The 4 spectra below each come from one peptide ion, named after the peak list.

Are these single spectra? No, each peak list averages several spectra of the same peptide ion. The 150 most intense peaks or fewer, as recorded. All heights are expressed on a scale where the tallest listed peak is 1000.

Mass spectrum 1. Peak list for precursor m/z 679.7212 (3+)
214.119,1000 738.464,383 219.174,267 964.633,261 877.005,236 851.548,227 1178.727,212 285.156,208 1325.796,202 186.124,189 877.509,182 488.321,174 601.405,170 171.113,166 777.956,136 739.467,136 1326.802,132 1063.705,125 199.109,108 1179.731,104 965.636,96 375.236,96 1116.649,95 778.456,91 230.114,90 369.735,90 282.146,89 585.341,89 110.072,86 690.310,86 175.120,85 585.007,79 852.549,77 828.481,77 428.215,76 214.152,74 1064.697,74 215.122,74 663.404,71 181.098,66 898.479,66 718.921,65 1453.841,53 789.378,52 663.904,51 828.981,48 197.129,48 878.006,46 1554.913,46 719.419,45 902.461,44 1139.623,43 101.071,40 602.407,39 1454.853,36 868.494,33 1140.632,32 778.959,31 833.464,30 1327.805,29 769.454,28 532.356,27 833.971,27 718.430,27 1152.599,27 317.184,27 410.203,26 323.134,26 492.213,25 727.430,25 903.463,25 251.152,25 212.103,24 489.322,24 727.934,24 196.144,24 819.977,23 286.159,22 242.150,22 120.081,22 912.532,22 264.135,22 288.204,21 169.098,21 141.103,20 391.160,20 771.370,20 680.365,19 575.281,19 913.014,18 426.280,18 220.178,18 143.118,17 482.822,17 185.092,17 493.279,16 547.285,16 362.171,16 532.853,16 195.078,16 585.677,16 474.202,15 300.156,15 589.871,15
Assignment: [Carbamyl]-GLAPTTQFDVLIHILSLR
How sure: 99%
Other contenders: none in contention
What each peak is:
b2: 214.119
y6: 738.464
y8: 964.633
y15²⁺: 877.005
y7: 851.548
y10: 1178.727
b3: 285.156
y11: 1325.796
a2: 186.124
y15²⁺ iso1: 877.509
y4: 488.321
y5: 601.405
int. PT-CO: 171.113
y13²⁺: 777.956
y6 iso1: 739.467
y11 iso1: 1326.802
y9: 1063.705
int. PT: 199.109
y10 iso1: 1179.731
y8 iso1: 965.636
y3: 375.236
y13²⁺ iso1: 778.456
int. TQ: 230.114
y6²⁺: 369.735
int. PTT-H2O: 282.146
y15³⁺ iso1: 585.341
immonium H: 110.072
int. PTTQFD: 690.310
y1: 175.120
y15³⁺: 585.007
y7 iso1: 852.549
y14²⁺: 828.481
int. PTTQ: 428.215
y9 iso1: 1064.697
b2 iso1: 215.122
y11²⁺: 663.404
int. PT-H2O: 181.098
y12-NH3²⁺: 718.921
y11²⁺ iso1: 663.904
y14²⁺ iso1: 828.981
y15²⁺ iso2: 878.006
y13: 1554.913
y12-NH3²⁺ iso1: 719.419
immonium Q: 101.071
y5 iso1: 602.407
y15-NH3²⁺: 868.494
y13²⁺ iso2: 778.959
y11 iso2: 1327.805
y9²⁺: 532.356
y12-H2O²⁺: 718.430
int. TQFD: 492.213
y12²⁺: 727.430
int. IH: 251.152
int. TQ-H2O: 212.103
y4 iso1: 489.322
y12²⁺ iso1: 727.934
b3 iso1: 286.159
immonium F: 120.081
y16²⁺: 912.532
y2: 288.204
int. AP: 169.098
int. AP-CO: 141.103
int. QFD: 391.160
int. PTTQF: 575.281
y7²⁺: 426.280
y8²⁺: 482.822
int. FDV: 362.171
y9²⁺ iso1: 532.853
y15³⁺ iso2: 585.677
int. PTT: 300.156
y10²⁺: 589.871

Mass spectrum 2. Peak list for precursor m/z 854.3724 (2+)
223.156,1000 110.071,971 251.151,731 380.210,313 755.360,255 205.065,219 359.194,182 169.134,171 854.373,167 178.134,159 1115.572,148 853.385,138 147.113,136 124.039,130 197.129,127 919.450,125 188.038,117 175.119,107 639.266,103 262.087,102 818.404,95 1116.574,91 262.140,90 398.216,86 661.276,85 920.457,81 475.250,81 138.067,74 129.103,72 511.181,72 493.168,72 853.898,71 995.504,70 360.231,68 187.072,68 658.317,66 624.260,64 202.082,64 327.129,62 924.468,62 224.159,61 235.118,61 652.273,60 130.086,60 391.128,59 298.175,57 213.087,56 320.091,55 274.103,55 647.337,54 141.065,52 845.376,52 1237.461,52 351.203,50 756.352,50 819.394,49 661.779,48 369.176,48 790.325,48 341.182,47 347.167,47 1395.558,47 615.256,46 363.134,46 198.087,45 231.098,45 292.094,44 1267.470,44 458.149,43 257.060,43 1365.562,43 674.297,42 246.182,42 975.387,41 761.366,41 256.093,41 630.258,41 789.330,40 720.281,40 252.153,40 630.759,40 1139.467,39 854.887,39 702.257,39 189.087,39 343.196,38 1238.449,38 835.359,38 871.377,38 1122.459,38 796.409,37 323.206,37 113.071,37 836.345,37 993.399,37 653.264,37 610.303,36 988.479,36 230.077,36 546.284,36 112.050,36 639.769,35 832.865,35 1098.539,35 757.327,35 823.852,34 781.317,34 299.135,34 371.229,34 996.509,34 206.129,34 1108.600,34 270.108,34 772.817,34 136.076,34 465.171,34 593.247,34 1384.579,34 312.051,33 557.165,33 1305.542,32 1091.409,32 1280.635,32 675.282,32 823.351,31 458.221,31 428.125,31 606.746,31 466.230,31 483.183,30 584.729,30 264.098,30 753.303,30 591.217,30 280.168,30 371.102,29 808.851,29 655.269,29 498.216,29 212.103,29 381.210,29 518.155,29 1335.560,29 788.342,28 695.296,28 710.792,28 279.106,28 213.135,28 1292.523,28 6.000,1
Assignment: HLFTSESVSEGHPDK with a potassium ion in place of a proton (+37.956 Da); the site is not settled
How sure: 99%
Other contenders: none in contention
What each peak is:
a2: 223.156
immonium H: 110.071
b2: 251.151
b3-H2O: 380.210
y3: 359.194
prec²⁺: 854.373
y1: 147.113
y2: 262.140
b3: 398.216
y1-H2O: 129.103
a2 iso1: 224.159
int. HP: 235.118
y1-NH3: 130.086
int. PD: 213.087
prec-H2O²⁺: 845.376
y3-H2O: 341.182
y9-H2O: 975.387
y6: 720.281
b2 iso1: 252.153
prec²⁺ iso1: 854.887
y6-H2O: 702.257
int. TS: 189.087
y10: 1122.459
y9: 993.399
b9: 988.479
b14²⁺: 781.317
b12²⁺: 675.282
b11²⁺: 606.746
b3-H2O iso1: 381.210
y12-H2O: 1292.523

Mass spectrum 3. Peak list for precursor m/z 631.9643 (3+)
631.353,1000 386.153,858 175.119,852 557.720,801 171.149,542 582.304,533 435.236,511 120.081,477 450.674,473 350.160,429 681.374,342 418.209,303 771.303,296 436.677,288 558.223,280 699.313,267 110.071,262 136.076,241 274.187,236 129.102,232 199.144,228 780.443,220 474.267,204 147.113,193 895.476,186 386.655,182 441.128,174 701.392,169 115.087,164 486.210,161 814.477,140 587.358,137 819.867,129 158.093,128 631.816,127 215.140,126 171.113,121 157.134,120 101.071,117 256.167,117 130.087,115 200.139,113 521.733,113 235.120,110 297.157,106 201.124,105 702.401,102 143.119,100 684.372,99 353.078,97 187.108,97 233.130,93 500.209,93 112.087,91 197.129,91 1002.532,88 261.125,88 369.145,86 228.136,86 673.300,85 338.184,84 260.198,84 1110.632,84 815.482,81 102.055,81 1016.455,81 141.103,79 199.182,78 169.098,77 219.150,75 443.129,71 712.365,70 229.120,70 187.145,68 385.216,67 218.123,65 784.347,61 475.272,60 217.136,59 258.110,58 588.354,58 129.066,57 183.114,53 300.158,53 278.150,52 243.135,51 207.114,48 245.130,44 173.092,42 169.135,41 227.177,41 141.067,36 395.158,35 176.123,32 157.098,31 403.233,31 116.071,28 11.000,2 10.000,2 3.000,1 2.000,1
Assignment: AAIAYGADEVDVVFPYR plus a potassium ion in place of a proton (+37.956 Da), site not determined
How sure: 99%
Other contenders: none in contention
What each peak is:
y1: 175.119
y4: 582.304
y3: 435.236
immonium F: 120.081
y5: 681.374
y3-NH3: 418.209
b8: 771.303
immonium Y: 136.076
y6: 780.443
y7: 895.476
a2: 115.087
y14²⁺: 819.867
y1-NH3: 158.093
b3: 256.167
immonium R-NH3: 112.087
y2: 338.184
immonium E: 102.055
y3²⁺: 218.123
y13²⁺: 784.347
y1 iso1: 176.123

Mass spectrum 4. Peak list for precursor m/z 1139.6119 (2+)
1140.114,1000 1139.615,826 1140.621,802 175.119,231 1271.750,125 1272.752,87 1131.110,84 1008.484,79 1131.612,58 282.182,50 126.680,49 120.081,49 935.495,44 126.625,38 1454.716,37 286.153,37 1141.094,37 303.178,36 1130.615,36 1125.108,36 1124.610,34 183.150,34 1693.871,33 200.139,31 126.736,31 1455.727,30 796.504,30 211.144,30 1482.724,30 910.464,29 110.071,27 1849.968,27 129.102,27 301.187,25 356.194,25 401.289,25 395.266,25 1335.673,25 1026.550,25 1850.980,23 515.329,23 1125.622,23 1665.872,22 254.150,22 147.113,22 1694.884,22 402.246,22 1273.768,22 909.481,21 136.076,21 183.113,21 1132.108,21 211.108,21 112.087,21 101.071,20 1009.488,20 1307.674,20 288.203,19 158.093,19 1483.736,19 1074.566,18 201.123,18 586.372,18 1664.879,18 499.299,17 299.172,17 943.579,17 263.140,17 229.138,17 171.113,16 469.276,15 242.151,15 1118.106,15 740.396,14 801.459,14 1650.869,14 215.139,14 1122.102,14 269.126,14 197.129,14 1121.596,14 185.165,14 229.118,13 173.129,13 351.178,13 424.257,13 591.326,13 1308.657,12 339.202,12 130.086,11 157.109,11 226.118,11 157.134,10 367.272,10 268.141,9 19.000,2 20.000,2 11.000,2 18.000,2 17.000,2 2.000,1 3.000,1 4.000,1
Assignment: LNLAGVSGSADLSQFPIALVQR + a sodium ion in place of a proton (+21.982 Da) (site open)
How sure: 90%
Other contenders: none in contention
What each peak is:
prec²⁺ iso1: 1140.114
prec²⁺: 1139.615
prec²⁺ iso2: 1140.621
y1: 175.119
y11: 1271.750
y11 iso1: 1272.752
prec-NH3²⁺: 1131.110
prec-NH3²⁺ iso1: 1131.612
int. PIA: 282.182
immonium F: 120.081
a15: 1454.716
y2-NH3: 286.153
y2: 303.178
prec-H2O²⁺: 1130.615
int. PI-CO: 183.150
y16-NH3: 1693.871
a2: 200.139
a15 iso1: 1455.727
y7: 796.504
int. PI: 211.144
b15: 1482.724
y18-NH3: 1849.968
int. NLAG: 356.194
int. PIAL: 395.266
b14: 1335.673
y18-NH3 iso1: 1850.980
y4: 515.329
y16-NH3 iso1: 1694.884
y3: 402.246
y11 iso2: 1273.768
int. LS-H2O: 183.113
prec-NH3²⁺ iso2: 1132.108
b2-NH3: 211.108
immonium R-NH3: 112.087
immonium Q: 101.071
a14: 1307.674
y1-NH3: 158.093
b15 iso1: 1483.736
y21-NH3²⁺: 1074.566
int. LS: 201.123
y5: 586.372
int. NLA: 299.172
y8: 943.579
b5: 469.276
int. LAG: 242.151
y13²⁺: 740.396
int. LS-CO: 173.129
a14 iso1: 1308.657
y1-H2O: 157.109

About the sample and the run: organism=Escherichia coli. Peptides were fragmented with HCD.